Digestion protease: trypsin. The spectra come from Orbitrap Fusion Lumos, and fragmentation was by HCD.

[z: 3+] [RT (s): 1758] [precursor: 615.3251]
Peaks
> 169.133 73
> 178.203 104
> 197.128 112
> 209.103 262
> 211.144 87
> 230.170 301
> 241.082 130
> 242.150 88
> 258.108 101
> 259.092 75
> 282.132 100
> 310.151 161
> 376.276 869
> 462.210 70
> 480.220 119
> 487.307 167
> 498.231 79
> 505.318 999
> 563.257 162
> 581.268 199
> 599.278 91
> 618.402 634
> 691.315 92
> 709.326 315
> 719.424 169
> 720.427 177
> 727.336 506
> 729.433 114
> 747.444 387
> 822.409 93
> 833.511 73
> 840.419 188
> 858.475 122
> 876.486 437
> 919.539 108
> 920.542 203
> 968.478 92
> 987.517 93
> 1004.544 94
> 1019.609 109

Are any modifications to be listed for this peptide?
Yes. What should be reported: a TMT 6/10/11-plex tag on K14.

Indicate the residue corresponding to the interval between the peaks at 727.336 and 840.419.
The step is 113.083; leucine or isoleucine (L/I) has residue mass 113.084 and matches it.

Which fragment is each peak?
209.10 is b2 | 230.17 is intact tag | 241.08 is internal EE-H2O | 242.15 is internal QL | 258.11 is internal QE | 259.09 is internal EE | 310.15 is b3 | 376.28 is y1 | 480.22 is b5-H2O | 487.31 is y2-H2O | 498.23 is b5 | 505.32 is y2 | 581.27 is b6-H2O | 599.28 is b6 | 618.40 is y3 | 709.33 is b7-H2O | 727.34 is b7 | 729.43 is y4-H2O | 747.44 is y4 | 822.41 is b8-H2O | 840.42 is b8 | 858.48 is y5-H2O | 876.49 is y5 | 968.48 is b9 | 987.52 is y6-NH3 | 1004.54 is y6

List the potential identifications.
  AHTSTTQLQEELEK[TMT6plex] | 99%

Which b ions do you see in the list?
b2, b3, b5, b6, b7, b8 and b9.

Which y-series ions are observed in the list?
y1, y2, y3, y4, y5 and y6.

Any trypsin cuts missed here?
No, none.

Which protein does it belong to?
SEC23-interacting protein (Sec23ip, Q6NZC7), residues 889 to 902.